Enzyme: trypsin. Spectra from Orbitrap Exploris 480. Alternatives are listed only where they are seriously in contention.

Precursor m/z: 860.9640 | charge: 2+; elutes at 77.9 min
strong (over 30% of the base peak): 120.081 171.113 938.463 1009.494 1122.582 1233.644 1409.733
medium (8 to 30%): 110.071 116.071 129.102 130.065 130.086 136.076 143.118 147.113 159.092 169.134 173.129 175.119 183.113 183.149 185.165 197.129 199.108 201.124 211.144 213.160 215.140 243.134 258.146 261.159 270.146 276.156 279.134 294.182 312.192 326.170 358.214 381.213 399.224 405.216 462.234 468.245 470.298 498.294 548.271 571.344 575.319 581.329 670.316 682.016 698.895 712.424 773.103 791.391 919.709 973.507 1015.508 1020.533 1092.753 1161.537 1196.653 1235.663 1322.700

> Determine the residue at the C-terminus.
It is lysine (K).

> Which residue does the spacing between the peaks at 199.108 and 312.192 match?
Spacing 113.084 -> leucine or isoleucine (L/I), residue mass 113.084.

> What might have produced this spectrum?
  TPLSSIIAFTDIWEK - high

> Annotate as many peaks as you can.
120.08 (Imm-F) | 129.10 (y1-H2O) | 130.09 (y1-NH3) | 147.11 (y1) | 159.09 (Imm-W) | 171.11 (a2) | 173.13 (LS-CO internal) | 183.11 (LS-H2O internal) | 183.15 (PL-CO internal) | 199.11 (b2) | 201.12 (LS internal) | 211.14 (PL internal) | 258.15 (y2-H2O) | 276.16 (y2) | 294.18 (b3-H2O) | 312.19 (b3) | 381.21 (b4-H2O) | 399.22 (b4) | 462.23 (y3) | 468.25 (b5-H2O) | 498.29 (PLSSI internal) | 575.32 (y4) | 581.33 (b6-H2O) | 712.42 (b7) | 791.39 (y6) | 938.46 (y7) | 1009.49 (y8) | 1122.58 (y9) | 1235.66 (y10) | 1322.70 (y11) | 1409.73 (y12)

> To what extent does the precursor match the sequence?
The calculated m/z equals 860.9614; accordingly, the error equals +3.0 ppm.

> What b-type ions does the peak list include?
b2, b3, b4 and b7.

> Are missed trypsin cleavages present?
It has none.

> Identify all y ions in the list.
y1, y2, y3, y4, y6, y7, y8, y9, y10, y11 and y12.